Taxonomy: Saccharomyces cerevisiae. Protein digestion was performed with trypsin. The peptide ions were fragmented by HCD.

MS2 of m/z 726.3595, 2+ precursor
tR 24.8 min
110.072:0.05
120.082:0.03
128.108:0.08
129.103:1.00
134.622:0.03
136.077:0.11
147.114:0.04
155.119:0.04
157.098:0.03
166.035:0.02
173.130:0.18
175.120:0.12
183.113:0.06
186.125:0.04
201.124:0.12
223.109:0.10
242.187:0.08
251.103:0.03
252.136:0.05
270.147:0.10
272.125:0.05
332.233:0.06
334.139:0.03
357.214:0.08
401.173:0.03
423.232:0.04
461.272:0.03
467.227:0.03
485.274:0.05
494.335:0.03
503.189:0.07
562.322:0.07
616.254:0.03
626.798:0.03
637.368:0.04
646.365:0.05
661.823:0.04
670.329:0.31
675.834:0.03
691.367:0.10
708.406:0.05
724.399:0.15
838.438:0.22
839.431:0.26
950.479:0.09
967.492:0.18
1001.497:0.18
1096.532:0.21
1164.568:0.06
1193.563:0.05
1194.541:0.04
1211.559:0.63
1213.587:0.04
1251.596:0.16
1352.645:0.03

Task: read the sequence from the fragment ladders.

With a charge of 2+, the precursor at m/z 726.3595 amounts to 1450.704 Da as a neutral molecule.

For the y series, read from the C-terminus and start from water plus a proton (19.018):
y1 147.114: +128.096 = K
y3 332.233: +185.119 = a gap consistent with G + K
y4 461.272: +129.039 = E
y5 562.322: +101.050 = T
y6 691.367: +129.045 = E
y7 838.438: +147.071 = F
y8 1001.497: +163.059 = Y
y9 1164.568: +163.071 = Y
y10 1251.596: +87.028 = S
y11 1352.645: +101.049 = T
Last y ion to MH+: 99.07 = V

Result: VTSYYFETE<gap 185.119>K, incomplete where a mass is shown.

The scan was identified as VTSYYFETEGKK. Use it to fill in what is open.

185.119 = GK (calculated 185.116)
Peptide mass: 1450.698 Da (calculated).

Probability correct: 99%
Labelled peaks: 147.114 [y1], 332.233 [y3], 461.272 [y4], 562.322 [y5], 691.367 [y6], 838.438 [y7], 1001.497 [y8], 1164.568 [y9], 1251.596 [y10], 1352.645 [y11], 201.124 [b2], 129.103 [y1-H2O], 183.113 [b2-H2O], 270.147 [b3-H2O], 173.130 [a2], 120.082 [immonium F], 136.077 [immonium Y]